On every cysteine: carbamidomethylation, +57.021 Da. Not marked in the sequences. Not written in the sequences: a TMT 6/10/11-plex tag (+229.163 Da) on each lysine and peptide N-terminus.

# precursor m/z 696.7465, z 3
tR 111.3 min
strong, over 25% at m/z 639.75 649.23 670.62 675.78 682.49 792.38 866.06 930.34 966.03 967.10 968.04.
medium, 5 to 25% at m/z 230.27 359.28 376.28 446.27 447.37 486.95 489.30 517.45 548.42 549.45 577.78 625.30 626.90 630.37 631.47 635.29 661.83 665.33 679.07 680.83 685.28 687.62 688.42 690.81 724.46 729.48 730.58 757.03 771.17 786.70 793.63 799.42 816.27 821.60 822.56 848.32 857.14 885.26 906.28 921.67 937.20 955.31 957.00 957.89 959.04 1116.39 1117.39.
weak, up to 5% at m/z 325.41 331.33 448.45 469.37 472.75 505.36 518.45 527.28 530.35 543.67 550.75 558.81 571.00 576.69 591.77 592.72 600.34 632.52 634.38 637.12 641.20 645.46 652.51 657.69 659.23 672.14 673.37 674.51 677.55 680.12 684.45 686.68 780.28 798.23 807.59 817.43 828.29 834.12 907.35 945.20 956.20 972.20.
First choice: ESAIVSRPLNPFTAK 0.99
Modified residues: only the fixed ones
Formula: C89[13C]8H160N22[15N]2O26
Error: +1.5 ppm
Share of listed intensity explained: 23%
Bonds covered: 9 of 14
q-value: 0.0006
Organism: Homo sapiens
Stretches of unproven order: E1-S2, S6-R7, P8-N10, P11-F12
Fragment matches: y1 at 376.28, y2 at 447.37, y3 at 548.42, y5 at 792.38, y8^2 at 558.81, y12^2 at 786.70, b2 at 446.27, b4 at 630.37, b5 at 729.48, b7^2 at 486.95, b10^2 at 649.23, b12^2 at 771.17, b13^2 at 821.60, b14^2 at 857.14, y3-18 at 530.35, b11-18^2 at 688.42, a3 at 489.30, b1 or y1-17 at 359.28, y2 iso1 at 448.45, y3 iso1 at 549.45, b4 iso1 at 631.47

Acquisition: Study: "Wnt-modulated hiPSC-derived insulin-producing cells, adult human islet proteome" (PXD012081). Sample organism: Homo sapiens. Experimental condition: run type: fraction series; material: hiPSC-derived pancreatic endocrine cells and adult pancreatic islets (mixed in TMT pool); extract: basic pH reversed-phase peptide fraction. Digest: trypsin. Peptides were fragmented with CID and the spectra were recorded on Orbitrap Fusion. The fragment scans are low resolution (about ±0.5 m/z).